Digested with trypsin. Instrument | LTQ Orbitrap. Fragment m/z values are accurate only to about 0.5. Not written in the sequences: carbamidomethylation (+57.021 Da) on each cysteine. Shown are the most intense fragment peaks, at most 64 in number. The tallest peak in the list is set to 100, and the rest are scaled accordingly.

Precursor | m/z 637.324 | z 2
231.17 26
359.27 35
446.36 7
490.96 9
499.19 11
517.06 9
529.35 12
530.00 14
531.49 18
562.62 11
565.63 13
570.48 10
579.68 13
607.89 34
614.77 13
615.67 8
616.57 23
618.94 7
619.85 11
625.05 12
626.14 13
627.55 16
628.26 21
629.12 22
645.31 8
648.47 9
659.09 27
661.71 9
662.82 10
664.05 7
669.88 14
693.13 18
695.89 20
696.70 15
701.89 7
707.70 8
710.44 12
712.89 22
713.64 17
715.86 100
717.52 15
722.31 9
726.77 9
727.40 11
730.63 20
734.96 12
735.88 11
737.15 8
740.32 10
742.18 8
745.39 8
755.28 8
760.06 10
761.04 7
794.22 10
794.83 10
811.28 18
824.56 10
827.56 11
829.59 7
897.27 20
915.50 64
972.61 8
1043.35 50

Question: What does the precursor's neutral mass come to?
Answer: Evaluating 2 × (m/z − 1.00728) gives 1272.633 Da.

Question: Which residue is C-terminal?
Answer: Aspartate, D.

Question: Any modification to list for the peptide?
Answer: No modifications to list.

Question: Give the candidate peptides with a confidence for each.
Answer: TAEWGLSAVKPD - 0.95

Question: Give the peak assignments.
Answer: 231.17 -> y2, 359.27 -> y3, 529.35 -> y5, 972.61 -> y9, 745.39 -> b7, 915.50 -> b9, 727.40 -> b7-H2O, 628.26 -> precursor-H2O^2+

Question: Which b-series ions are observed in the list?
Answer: b7 and b9.

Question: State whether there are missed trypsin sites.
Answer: It has none.

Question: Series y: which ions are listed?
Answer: y2, y3, y5 and y9.

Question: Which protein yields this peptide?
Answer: Phototropin-2 (PHOT2, P93025), residues 70 to 81 (shared; other genes: 1).